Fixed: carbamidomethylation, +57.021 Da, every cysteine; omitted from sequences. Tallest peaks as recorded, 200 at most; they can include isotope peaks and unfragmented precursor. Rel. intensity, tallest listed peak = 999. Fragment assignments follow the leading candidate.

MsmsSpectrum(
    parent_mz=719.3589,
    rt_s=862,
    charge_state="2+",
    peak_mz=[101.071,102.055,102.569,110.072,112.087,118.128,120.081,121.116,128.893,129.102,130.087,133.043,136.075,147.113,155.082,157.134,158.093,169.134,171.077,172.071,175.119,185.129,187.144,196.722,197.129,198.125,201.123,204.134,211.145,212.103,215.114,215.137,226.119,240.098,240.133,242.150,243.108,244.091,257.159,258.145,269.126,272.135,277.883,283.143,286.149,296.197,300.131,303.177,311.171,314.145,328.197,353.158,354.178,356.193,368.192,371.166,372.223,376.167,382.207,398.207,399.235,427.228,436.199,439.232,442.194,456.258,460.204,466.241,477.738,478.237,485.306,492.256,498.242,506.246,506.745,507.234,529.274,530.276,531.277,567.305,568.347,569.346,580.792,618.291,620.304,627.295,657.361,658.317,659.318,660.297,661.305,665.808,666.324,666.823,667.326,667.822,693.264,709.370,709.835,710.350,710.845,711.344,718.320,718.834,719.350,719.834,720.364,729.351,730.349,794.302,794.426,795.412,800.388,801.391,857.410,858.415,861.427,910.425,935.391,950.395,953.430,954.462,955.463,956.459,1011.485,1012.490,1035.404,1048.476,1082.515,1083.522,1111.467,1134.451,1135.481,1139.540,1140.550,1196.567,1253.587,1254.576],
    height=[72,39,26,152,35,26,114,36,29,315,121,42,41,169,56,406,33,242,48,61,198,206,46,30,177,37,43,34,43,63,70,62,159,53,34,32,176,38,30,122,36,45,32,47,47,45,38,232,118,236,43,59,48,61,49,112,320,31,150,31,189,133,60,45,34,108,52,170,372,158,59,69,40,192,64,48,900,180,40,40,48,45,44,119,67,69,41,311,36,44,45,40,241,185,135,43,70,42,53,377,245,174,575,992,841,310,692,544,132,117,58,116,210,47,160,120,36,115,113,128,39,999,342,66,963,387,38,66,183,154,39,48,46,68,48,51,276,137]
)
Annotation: 175.119 is y1 +R, 303.177 is y2 +Q, 529.274 is y4 +PE, 658.317 is y5 +E, 729.351 is y6 +A, 800.388 is y7 +A, 857.410 is y8 +G, 954.462 is y9 +P, 477.738 is y9(2+), 1011.485 is y10 +G, 506.246 is y10(2+), 1082.515 is y11 +A, 1139.540 is y12 +G, 1196.567 is y13 +G, 1253.587 is y14 +G, 627.295 is y14(2+), 185.129 is b2 +AL, 242.150 is b3 +G, 356.193 is b5 +GG, 427.228 is b6 +A, 709.370 is b10, 158.093 is y1-NH3, 286.149 is y2-NH3, 618.291 is y14-H2O(2+), 466.241 is b7-H2O, 157.134 is a2, 328.197 is a5, 399.235 is a6, 710.350 is prec-H2O(2+), 155.082 is internal-GP, 172.071 is internal-GGG, 212.103 is internal-GPG, 226.119 is internal-AGP, 243.108 is internal-GGGA, 283.143 is internal-GAGP, 101.071 is Imm-Q, 102.055 is Imm-E, 112.087 is Imm-R-NH3, 478.237 is y9(2+)+i, 506.745 is y10(2+)+i, 530.276 is y4+i, 531.277 is y4+2i, 659.318 is y5+i, 710.845 is prec-H2O(2+)+i, 711.344 is prec-H2O(2+)+2i, 730.349 is y6+i, 801.391 is y7+i, 858.415 is y8+i, 955.463 is y9+i, 956.459 is y9+2i, 1012.490 is y10+i, 1083.522 is y11+i, 1140.550 is y12+i
Candidate: ALGGGAGPGAAEPEQR
Confidence: secure, 99%
Next best: none
Elemental formula: C59H96N20O22
Bond coverage: 13 of 15
Protein match: Taperin (TPRN, Q4KMQ1)
Protein positions: 32-47
Precursor neutral mass: 1436.703 Da
Order not shown by the fragments: A1-L2, P13-E14

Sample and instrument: In terms of species, the sample is from Homo sapiens. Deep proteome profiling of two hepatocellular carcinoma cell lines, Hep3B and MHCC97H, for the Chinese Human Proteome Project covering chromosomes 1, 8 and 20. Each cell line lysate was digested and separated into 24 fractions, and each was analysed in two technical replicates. The sample: run type: fraction series; strain: Hep3B; material: cells; health: hepatocellular carcinoma; method: Q Exactive, data-dependent LC-MS/MS; fraction: fraction 18. Fragmentation was carried out by HCD.